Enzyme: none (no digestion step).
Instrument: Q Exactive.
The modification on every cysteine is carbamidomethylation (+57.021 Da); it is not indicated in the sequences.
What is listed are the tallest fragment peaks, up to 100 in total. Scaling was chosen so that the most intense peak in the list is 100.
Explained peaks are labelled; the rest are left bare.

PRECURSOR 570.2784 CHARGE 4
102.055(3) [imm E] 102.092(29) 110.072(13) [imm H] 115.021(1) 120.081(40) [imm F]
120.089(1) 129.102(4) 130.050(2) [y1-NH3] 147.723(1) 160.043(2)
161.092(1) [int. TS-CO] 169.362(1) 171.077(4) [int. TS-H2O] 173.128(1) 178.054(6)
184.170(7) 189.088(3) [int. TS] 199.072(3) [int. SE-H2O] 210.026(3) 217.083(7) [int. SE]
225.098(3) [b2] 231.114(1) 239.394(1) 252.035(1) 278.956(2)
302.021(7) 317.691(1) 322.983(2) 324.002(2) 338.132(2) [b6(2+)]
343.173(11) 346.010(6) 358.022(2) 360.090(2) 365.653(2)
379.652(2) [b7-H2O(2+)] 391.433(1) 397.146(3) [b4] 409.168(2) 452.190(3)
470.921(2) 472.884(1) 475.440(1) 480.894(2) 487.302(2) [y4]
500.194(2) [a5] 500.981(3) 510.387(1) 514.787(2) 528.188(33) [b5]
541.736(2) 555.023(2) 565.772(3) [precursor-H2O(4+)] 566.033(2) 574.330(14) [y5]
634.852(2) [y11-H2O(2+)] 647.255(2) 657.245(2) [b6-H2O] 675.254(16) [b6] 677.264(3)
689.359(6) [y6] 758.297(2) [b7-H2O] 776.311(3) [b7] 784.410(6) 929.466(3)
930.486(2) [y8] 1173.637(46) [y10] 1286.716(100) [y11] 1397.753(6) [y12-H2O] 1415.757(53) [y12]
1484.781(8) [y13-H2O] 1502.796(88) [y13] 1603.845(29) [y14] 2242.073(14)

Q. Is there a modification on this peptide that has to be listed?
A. No, there is none to report.

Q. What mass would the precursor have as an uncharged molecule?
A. Subtract 1.00728 from the m/z and multiply the result by 4: 2277.084 Da.

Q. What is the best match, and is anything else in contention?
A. HSDGMFTSELSRLQDSARLQ
How sure: secure, 99%

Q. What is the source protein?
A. Secretin (Sct, Q08535), residues 32 to 51.